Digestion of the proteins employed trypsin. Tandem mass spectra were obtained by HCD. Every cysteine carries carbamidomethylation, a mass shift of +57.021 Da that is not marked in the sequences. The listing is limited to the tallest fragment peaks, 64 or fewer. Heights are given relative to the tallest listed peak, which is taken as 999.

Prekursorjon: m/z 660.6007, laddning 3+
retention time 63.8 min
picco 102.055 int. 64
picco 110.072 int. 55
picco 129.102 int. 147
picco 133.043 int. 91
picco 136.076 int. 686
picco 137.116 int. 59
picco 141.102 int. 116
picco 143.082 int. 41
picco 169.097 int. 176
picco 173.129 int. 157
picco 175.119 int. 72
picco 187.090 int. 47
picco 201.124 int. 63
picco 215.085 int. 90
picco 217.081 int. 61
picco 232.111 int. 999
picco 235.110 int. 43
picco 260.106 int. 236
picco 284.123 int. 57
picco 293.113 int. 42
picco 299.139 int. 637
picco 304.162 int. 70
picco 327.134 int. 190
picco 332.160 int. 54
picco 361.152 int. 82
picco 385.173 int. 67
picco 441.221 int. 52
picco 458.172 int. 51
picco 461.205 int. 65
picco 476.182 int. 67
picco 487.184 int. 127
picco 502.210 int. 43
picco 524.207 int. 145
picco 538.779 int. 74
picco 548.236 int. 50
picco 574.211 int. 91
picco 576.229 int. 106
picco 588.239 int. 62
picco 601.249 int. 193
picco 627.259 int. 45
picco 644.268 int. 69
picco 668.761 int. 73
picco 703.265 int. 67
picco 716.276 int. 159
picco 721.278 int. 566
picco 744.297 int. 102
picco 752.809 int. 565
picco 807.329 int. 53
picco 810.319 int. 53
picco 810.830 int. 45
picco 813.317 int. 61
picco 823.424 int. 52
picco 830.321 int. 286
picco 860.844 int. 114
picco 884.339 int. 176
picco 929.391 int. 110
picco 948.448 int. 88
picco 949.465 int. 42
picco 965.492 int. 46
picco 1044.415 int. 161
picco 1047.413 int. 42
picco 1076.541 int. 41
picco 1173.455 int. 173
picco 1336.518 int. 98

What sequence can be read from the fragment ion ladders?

Precursor at m/z 660.6007 and 3+, hence neutral mass 1978.780 Da.

Reading the y ions from the C-terminus, with water plus a proton (19.018) as the start:
y1 175.119: +156.101 = R
y2 304.162: +129.043 = E
y3 441.221: +137.059 = H
y4 601.249: +160.028 = C(+57.02)
y5 716.276: +115.027 = possibly D
y6 830.321: +114.045 = N
y7 929.391: +99.070 = V
y8 1044.415: +115.024 = D
y9 1173.455: +129.040 = E
y10 1336.518: +163.063 = Y
From: last y ion; to: whole peptide (MH+); difference: 643.27 = an unread stretch

From a start of one proton (1.007), the b ions read from the N-terminal end:
b2 260.106: +259.099 = maybe C(+57.02) + V, or M + Q; order not shown
b3 361.152: +101.046 = T
b4 476.182: +115.030 = D
b6 644.268: +168.086 = maybe A + P; order not shown
b7 807.329: +163.061 = Y

Result: {259.099}TD{168.086}YEDVN{115.027}CHER, incomplete where a mass is shown.

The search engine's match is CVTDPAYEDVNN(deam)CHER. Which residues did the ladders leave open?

259.099: C(cam)V, 259.099 by calculation
168.086: PA, 168.090 by calculation
115.027: N(deam), 115.027 by calculation
Its calculated mass is 1978.779 Da, and the precursor gives 1978.780.

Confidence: confident
Peak identities: Imm-E (102.055); Imm-H (110.072); a1 (133.043); Imm-Y (136.076); internal PA-CO (141.102); internal PA (169.097); internal VT-CO (173.129); y1 (175.119); internal VT (201.124); internal TD (217.081); a2 (232.111); b2 (260.106); internal DPA (284.123); internal YE (293.113); y2 (304.162); internal PAY (332.160); b3 (361.152); internal TDPA (385.173); y3 (441.221); b4-H2O (458.172); internal PAYE (461.205); b4 (476.182); internal PAYED (576.229); y4 (601.249); b6 (644.268); y10^2+ (668.761); y5 (716.276); y12-NH3^2+ (744.297); y12^2+ (752.809); b7 (807.329); y13^2+ (810.319); y6 (830.321); y14^2+ (860.844); y7 (929.391); y8 (1044.415); y9 (1173.455); y10 (1336.518)